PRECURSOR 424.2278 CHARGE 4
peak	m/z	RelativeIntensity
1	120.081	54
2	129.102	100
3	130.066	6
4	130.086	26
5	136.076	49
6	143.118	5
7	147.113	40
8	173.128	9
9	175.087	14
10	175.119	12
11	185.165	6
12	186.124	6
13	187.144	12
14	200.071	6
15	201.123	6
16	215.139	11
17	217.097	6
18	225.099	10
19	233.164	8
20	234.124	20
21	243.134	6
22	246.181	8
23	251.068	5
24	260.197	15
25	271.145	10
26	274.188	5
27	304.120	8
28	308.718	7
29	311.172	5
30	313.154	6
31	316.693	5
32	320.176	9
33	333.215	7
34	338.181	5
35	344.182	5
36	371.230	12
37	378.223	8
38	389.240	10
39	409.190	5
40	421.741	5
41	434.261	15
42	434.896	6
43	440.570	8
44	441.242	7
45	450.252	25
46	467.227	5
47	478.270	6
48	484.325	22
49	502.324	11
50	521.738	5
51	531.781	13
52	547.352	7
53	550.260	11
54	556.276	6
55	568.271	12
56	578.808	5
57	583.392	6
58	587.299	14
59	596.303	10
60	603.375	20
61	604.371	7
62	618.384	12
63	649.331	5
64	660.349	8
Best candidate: NFLKEYGSHAITSVK (secure, 99%)
Chemical formula: C77H120N20O23 | Matched intensity: 61% | Measured neutral mass: 1692.882 Da | Residues whose order the peaks leave open: N1-F2
Marked peaks:
147.113 y1
246.181 y2
333.215 y3
434.261 y4
547.352 y5
618.384 y6
378.223 y7 2+
421.741 y8 2+
450.252 y9 2+
531.781 y10 2+
596.303 y11 2+
660.349 y12 2+
440.570 y12 3+
478.270 y13 3+
129.102 y1-H2O
130.086 y1-NH3
441.242 y9-H2O 2+
587.299 y11-H2O 2+
234.124 a2
187.144 int IT-CO
215.139 int IT
225.099 int SH
371.230 int LKE
120.081 imm. F
136.076 imm. Y

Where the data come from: Source organism: Pocillopora acuta. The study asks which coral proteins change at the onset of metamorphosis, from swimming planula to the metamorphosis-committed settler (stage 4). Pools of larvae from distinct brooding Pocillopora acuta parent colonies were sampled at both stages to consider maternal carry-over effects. Cleaved with trypsin. The peptide ions were fragmented by HCD; the mass spectrometer was Q Exactive HF.